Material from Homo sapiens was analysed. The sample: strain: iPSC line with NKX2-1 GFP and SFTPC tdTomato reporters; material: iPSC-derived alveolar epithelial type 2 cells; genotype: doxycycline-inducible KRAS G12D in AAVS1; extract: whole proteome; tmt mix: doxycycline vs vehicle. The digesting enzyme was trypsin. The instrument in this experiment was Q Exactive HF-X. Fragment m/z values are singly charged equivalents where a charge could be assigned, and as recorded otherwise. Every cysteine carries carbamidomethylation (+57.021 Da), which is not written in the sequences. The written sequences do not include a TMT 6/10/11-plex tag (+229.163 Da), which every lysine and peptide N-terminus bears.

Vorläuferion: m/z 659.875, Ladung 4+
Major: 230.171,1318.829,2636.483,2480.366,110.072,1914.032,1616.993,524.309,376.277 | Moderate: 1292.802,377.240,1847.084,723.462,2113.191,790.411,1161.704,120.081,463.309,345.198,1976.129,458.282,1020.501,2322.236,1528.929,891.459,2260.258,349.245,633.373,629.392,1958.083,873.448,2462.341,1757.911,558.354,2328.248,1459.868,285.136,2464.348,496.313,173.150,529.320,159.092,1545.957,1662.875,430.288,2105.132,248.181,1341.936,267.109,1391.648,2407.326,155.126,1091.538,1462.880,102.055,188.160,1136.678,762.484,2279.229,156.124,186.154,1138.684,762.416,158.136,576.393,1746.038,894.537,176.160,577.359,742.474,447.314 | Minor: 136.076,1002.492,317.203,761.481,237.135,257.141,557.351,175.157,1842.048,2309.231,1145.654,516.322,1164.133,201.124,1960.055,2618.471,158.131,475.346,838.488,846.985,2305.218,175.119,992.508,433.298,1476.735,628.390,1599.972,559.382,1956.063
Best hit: FFHETEAPRPKDFLSK - 0.99
Calculated mass: 2635.4731 Da | Matched intensity: 54% | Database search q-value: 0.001 | Taxon: Homo sapiens | Observed mass: 2635.471 Da
Interpreted peaks: immonium E (102.055), immonium H (110.072), immonium F (120.081), whole tag (230.171), a1 (349.245), y1 (376.277), b1 (377.240), y2 (463.309), a2 (496.313), b2 (524.309), y3 (576.393), a3 (633.373), y4 (723.462), a4 (762.416), b4 (790.411), y5 (838.488), b5-H2O (873.448), b5 (891.459), a6 (992.508), b6-H2O (1002.492), b6 (1020.501), b7 (1091.538), y7 (1292.802), y9-NH3 (1528.929), y9 (1545.957), y10-NH3 (1599.972), y10 (1616.993), y11 (1746.038), y12 (1847.084), b12 (1914.032), y13 (1976.129), y14 (2113.191), y15 (2260.258), prec (2636.483)